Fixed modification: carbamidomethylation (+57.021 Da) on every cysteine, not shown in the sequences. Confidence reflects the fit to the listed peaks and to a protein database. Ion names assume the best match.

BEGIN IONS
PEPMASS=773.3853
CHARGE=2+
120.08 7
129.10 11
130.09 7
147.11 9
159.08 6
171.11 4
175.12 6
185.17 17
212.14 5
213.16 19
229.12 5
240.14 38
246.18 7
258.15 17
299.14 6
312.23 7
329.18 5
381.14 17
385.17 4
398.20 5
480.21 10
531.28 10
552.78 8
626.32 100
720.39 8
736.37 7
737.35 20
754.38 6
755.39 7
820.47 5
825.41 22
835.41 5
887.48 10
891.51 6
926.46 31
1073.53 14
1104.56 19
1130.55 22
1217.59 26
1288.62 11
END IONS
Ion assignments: 626.32 y6; 240.14 b3-H2O; 926.46 y9; 1217.59 y12; 1130.55 y11; 825.41 y8; 737.35 y7-NH3; 258.15 b3; 381.14 internal PN[Ammonia-loss]GE; 1073.53 y10; 1288.62 y13; 129.10 y1-H2O; 480.21 internal PN[Ammonia-loss]GEV; 147.11 y1; 736.37 y7-H2O; 246.18 y2; 120.08 imm F; 130.09 y1-NH3; 754.38 y7; 159.08 b2; 329.18 b4; 229.12 internal EV; 398.20 b5-H2O; 171.11 internal VA
Leading candidate: GTVASGFTAQPN[Ammonia-loss]GEVK 0.70; alternatively something else 0.30
Neutral mass: 1544.756 Da

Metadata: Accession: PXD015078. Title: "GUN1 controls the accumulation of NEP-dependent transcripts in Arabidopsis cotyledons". The sample under study is from Arabidopsis thaliana. The sample: strain: Col-0; genotype: wild type; material: seedlings (cotyledons); treatment: lincomycin; time: 6 days after sowing; extract: soluble protein fraction. The digest was prepared with trypsin. Instrument for these spectra: Q Exactive.